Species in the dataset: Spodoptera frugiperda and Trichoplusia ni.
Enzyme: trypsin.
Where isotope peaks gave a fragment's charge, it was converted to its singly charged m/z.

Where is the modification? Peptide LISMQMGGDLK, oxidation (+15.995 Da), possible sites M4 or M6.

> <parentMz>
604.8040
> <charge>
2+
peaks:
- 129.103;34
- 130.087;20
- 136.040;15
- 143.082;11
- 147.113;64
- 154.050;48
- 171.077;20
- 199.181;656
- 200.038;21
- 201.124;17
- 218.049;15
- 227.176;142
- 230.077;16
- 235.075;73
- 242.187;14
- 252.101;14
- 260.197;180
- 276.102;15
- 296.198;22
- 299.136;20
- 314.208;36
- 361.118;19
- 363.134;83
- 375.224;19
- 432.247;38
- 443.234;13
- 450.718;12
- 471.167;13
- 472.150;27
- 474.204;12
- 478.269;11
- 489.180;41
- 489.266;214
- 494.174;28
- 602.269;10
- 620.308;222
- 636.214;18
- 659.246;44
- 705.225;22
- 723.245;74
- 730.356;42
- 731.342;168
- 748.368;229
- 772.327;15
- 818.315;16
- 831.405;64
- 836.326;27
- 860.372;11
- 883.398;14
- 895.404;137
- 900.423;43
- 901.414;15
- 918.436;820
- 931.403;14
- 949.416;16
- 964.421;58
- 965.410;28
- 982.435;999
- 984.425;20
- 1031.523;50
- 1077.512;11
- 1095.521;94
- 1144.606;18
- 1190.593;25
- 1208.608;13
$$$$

Result: site M4, LISM(+15.99)QMGGDLK. When tested against y6 at 620.308 and y7 at 748.368, the placement at M4 holds and the placement at M6 does not.

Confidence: firm
Marked peaks:
147.11,y1
260.20,y2
375.22,y3
432.25,y4
489.27,y5
620.31,y6
748.37,y7
895.40,y8
982.44,y9
1095.52,y10
227.18,b2
314.21,b3
949.42,b9
129.10,y1-H2O
130.09,y1-NH3
242.19,y2-H2O
730.36,y7-H2O
731.34,y7-NH3
831.41,y8-CH4SO
918.44,y9-CH4SO
964.42,y9-H2O
965.41,y9-NH3
1031.52,y10-CH4SO
1077.51,y10-H2O
296.20,b3-H2O
443.23,b4-H2O
931.40,b9-H2O
199.18,a2
1208.61,precursor
201.12,int IS
230.08,int GGD
235.08,int SM(+15.99)
276.10,int M(+15.99)Q
361.12,int MGGD
363.13,int SM(+15.99)Q
494.17,int SM(+15.99)QM